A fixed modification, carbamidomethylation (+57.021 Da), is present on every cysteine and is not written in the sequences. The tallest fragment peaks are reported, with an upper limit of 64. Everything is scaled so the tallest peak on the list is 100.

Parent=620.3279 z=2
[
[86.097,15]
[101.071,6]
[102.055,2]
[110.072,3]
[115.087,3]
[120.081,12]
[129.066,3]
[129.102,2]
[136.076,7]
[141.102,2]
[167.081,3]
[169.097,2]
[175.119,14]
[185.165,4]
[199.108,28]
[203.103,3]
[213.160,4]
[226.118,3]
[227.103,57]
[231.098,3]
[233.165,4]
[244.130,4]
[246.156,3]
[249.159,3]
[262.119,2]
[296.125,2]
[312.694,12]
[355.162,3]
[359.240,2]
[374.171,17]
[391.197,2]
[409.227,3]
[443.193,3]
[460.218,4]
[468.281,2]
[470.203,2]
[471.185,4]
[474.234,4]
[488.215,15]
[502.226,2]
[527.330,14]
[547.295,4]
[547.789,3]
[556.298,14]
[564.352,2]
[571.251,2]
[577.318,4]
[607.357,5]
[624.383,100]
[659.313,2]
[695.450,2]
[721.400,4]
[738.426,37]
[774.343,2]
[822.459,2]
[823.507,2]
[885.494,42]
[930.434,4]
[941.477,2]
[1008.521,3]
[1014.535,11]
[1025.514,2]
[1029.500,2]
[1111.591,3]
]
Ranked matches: {"GAPEFNPPALAR": "99%"}
Formula: C56H86N16O16; Calculated mass: 1238.6408 Da; Mass error: +0.4 ppm; Share of listed intensity explained: 82%; Backbone bonds with an ion: 9 of 11; Observed mass: 1238.641 Da; Order not shown by the fragments: G1-A2, P8-A9
Ion assignments:
- y1, 175.12
- y2, 246.16
- y3, 359.24
- y5, 527.33
- y6, 624.38
- y6++, 312.69
- y7, 738.43
- y8, 885.49
- y9, 1014.54
- y10, 1111.59
- y10++, 556.30
- b2, 129.07
- b3, 226.12
- b4, 355.16
- b5, 502.23
- y6-NH3, 607.36
- y7-NH3, 721.40
- y10-H2O++, 547.30
- y10-NH3++, 547.79
- a2, 101.07
- a5, 474.23
- internal AP-CO, 141.10
- internal AP, 169.10
- internal PE-CO, 199.11
- internal PE, 227.10
- internal FN, 262.12
- internal PEF, 374.17
- internal PEFN, 488.22
- L/I immonium, 86.10
- E immonium, 102.06
- F immonium, 120.08

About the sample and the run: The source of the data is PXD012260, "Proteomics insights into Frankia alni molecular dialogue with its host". Source organism: Frankia alni ACN14a. Sample details: strain: ACN14a. For digestion, trypsin was used. Data acquired on Q Exactive.